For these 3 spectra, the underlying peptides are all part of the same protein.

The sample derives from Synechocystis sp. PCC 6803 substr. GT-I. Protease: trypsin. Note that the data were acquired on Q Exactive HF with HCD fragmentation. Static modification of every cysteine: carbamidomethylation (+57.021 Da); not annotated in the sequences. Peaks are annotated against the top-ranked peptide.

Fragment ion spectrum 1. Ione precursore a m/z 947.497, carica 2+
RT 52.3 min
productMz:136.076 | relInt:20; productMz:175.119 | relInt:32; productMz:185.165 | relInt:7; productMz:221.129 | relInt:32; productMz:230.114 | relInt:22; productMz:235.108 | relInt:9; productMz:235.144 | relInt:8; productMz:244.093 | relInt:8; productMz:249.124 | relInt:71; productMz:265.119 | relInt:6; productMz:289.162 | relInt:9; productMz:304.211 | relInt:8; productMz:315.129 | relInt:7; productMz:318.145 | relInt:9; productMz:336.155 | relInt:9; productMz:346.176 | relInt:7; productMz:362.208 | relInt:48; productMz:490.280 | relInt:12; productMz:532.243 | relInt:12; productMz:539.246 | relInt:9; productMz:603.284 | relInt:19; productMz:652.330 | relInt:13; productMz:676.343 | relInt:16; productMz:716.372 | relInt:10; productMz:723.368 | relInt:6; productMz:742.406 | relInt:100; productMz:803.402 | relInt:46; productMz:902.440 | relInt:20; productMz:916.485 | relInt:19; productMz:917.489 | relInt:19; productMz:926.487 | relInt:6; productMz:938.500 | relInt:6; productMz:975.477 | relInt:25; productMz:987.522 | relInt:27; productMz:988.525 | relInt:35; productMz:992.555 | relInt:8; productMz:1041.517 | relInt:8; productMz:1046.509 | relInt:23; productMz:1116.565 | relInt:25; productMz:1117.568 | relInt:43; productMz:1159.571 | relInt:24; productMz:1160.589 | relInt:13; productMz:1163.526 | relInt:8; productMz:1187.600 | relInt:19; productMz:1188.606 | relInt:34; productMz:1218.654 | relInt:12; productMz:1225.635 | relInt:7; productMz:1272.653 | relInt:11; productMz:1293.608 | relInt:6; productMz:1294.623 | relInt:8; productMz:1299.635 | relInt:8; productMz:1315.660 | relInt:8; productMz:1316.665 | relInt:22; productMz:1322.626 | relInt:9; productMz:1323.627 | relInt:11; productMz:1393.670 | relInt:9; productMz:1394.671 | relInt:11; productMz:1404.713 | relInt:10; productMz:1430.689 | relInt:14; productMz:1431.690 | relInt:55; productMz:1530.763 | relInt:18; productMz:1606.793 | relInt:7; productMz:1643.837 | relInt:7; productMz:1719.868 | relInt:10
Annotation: 175.119 y1 +R; 490.280 y4 +AML; 676.343 y6 +GE; 902.440 y8 +PE; 742.406 y13++; 539.246 b5; 652.330 b6 +L; 723.368 b7 +A; 992.555 b9 +IR; 1218.654 b11 +PE; 1404.713 b13 +GE; 1606.793 b15 +AM; 1719.868 b16 +L; 1041.517 y9-NH3; 1225.635 y11-NH3; 938.500 prec-H2O++; 315.129 internal-ADQ
Suggested sequence: (pyro)-QLADQLAIRPEGEAMLR
ID confidence: 99%

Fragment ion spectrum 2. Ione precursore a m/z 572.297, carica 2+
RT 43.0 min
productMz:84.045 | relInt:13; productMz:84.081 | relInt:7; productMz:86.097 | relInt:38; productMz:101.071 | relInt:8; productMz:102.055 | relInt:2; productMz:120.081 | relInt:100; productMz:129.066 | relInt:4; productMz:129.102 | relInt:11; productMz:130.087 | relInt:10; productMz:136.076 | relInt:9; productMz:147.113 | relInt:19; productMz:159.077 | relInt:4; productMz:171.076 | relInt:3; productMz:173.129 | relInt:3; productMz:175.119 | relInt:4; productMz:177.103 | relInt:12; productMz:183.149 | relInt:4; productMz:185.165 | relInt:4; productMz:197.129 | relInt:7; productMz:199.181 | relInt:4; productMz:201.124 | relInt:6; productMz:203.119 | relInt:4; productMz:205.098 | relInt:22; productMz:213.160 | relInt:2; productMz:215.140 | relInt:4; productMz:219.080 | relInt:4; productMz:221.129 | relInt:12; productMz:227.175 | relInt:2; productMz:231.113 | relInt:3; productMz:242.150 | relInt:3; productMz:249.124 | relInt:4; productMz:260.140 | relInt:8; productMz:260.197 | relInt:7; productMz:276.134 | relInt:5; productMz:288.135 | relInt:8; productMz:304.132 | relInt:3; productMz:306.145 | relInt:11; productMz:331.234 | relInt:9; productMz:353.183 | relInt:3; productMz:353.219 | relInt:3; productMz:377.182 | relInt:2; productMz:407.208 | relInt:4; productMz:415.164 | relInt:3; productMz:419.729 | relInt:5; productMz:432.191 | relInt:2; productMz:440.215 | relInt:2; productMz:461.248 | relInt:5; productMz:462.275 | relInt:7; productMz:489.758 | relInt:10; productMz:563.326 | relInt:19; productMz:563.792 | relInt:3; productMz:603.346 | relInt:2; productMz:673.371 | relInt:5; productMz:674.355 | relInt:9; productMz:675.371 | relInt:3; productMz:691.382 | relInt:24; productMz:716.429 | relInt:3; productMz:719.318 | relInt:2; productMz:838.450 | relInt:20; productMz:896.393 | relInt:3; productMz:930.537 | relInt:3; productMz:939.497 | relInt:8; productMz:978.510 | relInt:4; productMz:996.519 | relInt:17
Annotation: 147.113 y1 +K; 260.197 y2 +L; 331.234 y3 +A; 462.275 y4 +M; 563.326 y5 +T; 691.382 y6 +Q; 838.450 y7 +F; 419.729 y7++; 939.497 y8 +T; 996.519 y9 +G; 205.098 b2 +FG; 306.145 b3 +T; 129.102 y1-H2O; 130.087 y1-NH3; 673.371 y6-H2O; 674.355 y6-NH3; 461.248 y8-H2O++; 978.510 y9-H2O; 489.758 y9-H2O++; 288.135 b3-H2O; 177.103 a2; 159.077 internal-GT; 221.129 internal-TF-CO; 231.113 internal-TF-H2O; 249.124 internal-TF; 276.134 internal-FQ; 304.132 internal-TMA; 377.182 internal-TFQ; 432.191 internal-QTMA; 84.045 immonium Q-NH3; 84.081 immonium K-NH3; 86.097 immonium L/I; 101.071 immonium Q; 120.081 immonium F
Suggested sequence: FGTFQTMALK
ID confidence: 99%

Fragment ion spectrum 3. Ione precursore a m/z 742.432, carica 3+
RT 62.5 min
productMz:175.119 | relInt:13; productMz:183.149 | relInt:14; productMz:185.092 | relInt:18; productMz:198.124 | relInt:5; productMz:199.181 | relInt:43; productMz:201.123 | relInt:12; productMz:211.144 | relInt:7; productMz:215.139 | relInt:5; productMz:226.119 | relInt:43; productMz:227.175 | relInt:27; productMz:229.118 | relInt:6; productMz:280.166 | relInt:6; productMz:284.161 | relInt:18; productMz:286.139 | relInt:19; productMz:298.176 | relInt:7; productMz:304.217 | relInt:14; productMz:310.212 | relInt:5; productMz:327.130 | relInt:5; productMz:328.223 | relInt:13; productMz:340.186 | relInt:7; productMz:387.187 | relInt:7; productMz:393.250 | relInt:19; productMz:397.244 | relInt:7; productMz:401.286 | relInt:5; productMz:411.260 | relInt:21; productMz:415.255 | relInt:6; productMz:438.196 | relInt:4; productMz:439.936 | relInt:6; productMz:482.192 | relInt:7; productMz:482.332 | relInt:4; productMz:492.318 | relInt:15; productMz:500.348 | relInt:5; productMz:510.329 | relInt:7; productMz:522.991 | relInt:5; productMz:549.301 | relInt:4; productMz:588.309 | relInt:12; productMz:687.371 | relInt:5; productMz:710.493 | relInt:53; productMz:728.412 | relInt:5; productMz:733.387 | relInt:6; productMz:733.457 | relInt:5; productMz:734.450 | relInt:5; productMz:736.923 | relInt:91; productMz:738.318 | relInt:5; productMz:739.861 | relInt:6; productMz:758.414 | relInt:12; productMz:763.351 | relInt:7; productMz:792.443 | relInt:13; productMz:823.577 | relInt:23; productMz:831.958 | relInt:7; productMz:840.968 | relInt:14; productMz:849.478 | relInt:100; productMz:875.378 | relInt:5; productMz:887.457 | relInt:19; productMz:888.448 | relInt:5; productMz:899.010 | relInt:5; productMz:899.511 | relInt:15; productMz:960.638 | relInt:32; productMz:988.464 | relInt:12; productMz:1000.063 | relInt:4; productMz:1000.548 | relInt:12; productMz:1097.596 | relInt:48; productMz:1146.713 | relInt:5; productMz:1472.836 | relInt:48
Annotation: 175.119 y1 +R; 401.286 y3 +LL; 710.493 y6 +PLV; 823.577 y7 +L; 960.638 y8 +H; 1146.713 y9 +W; 1472.836 y12 +PDN; 736.923 y12++; 849.478 y14++ +PQ; 899.010 y15++ +V; 1000.063 y17++ +TT; 227.175 b2 +LL; 328.223 b3 +T; 728.412 y12-NH3++; 792.443 y13-NH3++; 840.968 y14-NH3++; 310.212 b3-H2O; 411.260 b4-H2O; 510.329 b5-H2O; 199.181 a2; 183.149 internal-LP-CO; 198.124 internal-PQ-CO; 201.123 internal-TV; 211.144 internal-LP; 215.139 internal-LT; 226.119 internal-PQ; 280.166 internal-TVP-H2O; 298.176 internal-TVP; 327.130 internal-PDN; 415.255 internal-LTTV; 438.196 internal-PQPD; 738.318 internal-PQPDNW; 763.351 internal-PDNWHL
Suggested sequence: LLTTVPQPDNWHLPLVLLR
ID confidence: 99%

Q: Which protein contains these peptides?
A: histidine kinase (sll0043, Q55443).

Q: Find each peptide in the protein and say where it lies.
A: FGTFQTMALK (807-816), QLADQLAIRPEGEAMLR (819-835), LLTTVPQPDNWHLPLVLLR (1173-1191).

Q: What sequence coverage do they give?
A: 46 of 1402 residues (3%).